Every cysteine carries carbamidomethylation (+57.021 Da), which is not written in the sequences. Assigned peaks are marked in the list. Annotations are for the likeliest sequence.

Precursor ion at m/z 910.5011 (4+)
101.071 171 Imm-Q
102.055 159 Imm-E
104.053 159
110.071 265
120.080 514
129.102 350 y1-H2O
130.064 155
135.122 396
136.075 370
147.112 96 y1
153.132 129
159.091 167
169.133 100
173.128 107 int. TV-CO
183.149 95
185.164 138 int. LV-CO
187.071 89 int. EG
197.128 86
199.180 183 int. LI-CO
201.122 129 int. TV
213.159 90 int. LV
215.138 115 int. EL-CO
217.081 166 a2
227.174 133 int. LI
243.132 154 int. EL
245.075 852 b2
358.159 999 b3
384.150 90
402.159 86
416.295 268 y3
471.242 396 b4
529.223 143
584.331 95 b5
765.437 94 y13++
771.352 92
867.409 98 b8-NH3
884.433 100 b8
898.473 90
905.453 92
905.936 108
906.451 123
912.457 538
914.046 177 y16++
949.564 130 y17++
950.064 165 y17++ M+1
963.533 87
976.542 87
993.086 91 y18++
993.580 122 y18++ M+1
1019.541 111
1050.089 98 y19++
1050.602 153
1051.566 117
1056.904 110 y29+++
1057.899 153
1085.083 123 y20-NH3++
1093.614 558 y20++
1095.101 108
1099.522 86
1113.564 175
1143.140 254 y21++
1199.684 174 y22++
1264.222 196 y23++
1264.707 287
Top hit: DELILEGNDIELVSNSAALIQQATTVKNKDIRK
Match probability: 0.90
Mods: none
Monoisotopic mass: 3637.9527 Da
Taxon: Homo sapiens
Measured neutral mass: 3637.975 Da
Order not shown by the fragments: D1-E2, E6-N8, D9-I10, A18-I20, Q21-D30, I31-R32

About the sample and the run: Sampled organism(s): Homo sapiens. Peptides were generated by digestion with trypsin. Fragmentation method: HCD.